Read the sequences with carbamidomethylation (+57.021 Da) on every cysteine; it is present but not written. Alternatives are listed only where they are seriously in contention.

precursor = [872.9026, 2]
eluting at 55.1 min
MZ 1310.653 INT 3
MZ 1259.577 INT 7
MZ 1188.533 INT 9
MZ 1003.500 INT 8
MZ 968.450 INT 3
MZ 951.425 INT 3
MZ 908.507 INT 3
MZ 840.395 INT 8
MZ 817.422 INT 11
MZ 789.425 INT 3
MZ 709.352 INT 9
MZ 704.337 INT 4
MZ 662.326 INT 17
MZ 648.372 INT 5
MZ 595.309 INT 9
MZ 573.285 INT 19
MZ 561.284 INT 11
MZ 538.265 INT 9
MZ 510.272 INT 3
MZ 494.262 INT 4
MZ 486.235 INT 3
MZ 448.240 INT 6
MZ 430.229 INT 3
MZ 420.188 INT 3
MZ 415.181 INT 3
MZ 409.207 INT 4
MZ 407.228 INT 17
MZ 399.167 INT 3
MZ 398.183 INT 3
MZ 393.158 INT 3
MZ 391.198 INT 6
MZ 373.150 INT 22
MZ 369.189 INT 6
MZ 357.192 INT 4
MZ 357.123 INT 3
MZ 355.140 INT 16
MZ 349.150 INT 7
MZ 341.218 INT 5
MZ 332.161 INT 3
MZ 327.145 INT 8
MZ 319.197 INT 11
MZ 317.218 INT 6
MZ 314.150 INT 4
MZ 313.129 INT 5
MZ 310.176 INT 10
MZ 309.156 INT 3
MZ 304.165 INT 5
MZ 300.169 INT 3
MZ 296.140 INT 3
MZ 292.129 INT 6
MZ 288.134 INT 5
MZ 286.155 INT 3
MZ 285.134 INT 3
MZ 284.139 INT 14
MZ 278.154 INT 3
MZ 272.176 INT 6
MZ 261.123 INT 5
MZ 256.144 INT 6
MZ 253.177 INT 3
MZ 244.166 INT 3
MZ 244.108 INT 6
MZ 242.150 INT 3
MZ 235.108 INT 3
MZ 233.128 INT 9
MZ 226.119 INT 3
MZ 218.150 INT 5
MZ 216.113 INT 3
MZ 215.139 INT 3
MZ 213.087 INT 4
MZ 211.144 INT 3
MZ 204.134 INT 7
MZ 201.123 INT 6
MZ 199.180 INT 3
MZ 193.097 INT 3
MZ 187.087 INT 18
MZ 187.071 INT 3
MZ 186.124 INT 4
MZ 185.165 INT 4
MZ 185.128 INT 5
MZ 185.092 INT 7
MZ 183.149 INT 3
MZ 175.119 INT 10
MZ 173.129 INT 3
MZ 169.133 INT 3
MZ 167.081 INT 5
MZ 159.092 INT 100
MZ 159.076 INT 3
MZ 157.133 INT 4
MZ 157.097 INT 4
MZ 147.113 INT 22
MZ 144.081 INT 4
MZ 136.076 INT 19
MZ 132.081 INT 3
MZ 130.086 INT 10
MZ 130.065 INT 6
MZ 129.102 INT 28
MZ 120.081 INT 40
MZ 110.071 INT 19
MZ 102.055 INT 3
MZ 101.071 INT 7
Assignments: [(147.113, "y1 +K"), (218.150, "y2 +A"), (319.197, "y3 +T"), (448.240, "y4 +E"), (595.309, "y5 +F"), (709.352, "y6 +N"), (840.395, "y7 +M"), (968.450, "y8 +Q"), (1188.533, "y10 +GY"), (1259.577, "y11 +A"), (187.071, "b2 +EG"), (373.150, "b3 +W"), (486.235, "b4 +L"), (129.102, "y1-H2O"), (130.086, "y1-NH3"), (201.123, "y2-NH3"), (430.229, "y4-H2O"), (951.425, "y8-NH3"), (355.140, "b3-H2O"), (102.055, "a1"), (159.076, "a2"), (157.133, "int. LA-CO"), (185.128, "int. LA"), (216.113, "int. GW-CO"), (242.150, "int. LAG"), (244.108, "int. GW"), (272.176, "int. WL-CO"), (292.129, "int. YQ"), (300.169, "int. WL"), (349.150, "int. GYQ"), (357.192, "int. GWL"), (393.158, "int. MNF"), (420.188, "int. AGYQ"), (101.071, "immonium Q"), (120.081, "immonium F"), (136.076, "immonium Y"), (159.092, "immonium W")]
Suggested sequence: EGWLAGYQMNFETAK
Probability correct: 0.99
Modified residues: none | Calculated monoisotopic mass: 1743.7927 Da | Mass error: -1.2 ppm | Share of listed intensity explained: 52% | Bond coverage: 12 of 14 | Organism: Homo sapiens | Precursor neutral mass: 1743.791 Da | Order taken from the database: E1-G2, G6-Y7

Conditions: The sample material stems from Homo sapiens. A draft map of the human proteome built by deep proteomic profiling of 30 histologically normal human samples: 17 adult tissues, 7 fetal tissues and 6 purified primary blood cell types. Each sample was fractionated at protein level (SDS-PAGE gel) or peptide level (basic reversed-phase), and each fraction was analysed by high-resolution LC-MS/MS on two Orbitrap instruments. Sample details: clinical group: histologically normal; time: adult; material: esophagus; extract: SDS-PAGE gel protein fractionation; method: gel fractionation, LTQ Orbitrap Velos; fraction: 01. The fragmentation method was HCD.